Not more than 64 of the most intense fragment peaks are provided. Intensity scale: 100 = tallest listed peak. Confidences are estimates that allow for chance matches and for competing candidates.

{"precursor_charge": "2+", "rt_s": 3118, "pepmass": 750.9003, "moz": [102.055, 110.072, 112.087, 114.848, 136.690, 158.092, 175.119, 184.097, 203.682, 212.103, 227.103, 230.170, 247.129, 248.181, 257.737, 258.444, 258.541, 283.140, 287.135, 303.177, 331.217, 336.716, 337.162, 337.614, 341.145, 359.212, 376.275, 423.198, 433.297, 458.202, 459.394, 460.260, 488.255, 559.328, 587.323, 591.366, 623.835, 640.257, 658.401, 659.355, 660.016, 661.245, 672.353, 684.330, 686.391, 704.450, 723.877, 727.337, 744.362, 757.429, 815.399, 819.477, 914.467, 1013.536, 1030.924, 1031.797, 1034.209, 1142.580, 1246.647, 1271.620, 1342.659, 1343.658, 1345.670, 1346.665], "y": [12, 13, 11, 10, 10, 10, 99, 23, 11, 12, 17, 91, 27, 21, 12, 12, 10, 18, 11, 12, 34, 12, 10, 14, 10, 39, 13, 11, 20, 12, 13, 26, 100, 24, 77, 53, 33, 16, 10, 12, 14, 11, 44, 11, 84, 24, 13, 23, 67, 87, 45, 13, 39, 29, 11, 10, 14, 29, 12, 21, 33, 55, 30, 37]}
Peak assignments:
  488.26 b2
  175.12 y1
  230.17 intact tag
  757.43 b5
  686.39 b4
  587.32 b3
  744.36 y8
  815.40 y9
  914.47 y10
  359.21 b1
  331.22 a1
  1013.54 y11
  1142.58 y12
  460.26 a2
  559.33 a3
  727.34 y8-NH3
  283.14 internal APGG
  212.10 internal PGG
  102.06 imm. E
  112.09 imm. R-NH3
  287.14 y2-NH3
  158.09 y1-NH3
  658.40 a4
Suggested sequence: (tmt)-EEVVAPGGAGTER
Reliability: 90%
Modified residues: a TMT 6/10/11-plex tag on the N-terminus | Calculated monoisotopic mass: 1499.7783 Da | Mass error: +5.2 ppm | Intensity explained: 56% | Cleavages seen: 6 of 12 | Protein match: Protein FAM83H (Fam83h, Q148V8) | Residues: 764-776 | Taxon: Mus musculus

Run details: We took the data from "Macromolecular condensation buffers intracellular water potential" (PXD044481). The sample comes from Mus musculus. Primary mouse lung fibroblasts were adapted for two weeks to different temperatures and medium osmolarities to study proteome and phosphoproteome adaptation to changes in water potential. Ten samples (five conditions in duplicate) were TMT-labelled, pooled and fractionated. The digestion used trypsin. Fragmentation was carried out by HCD, with Q Exactive as the instrument.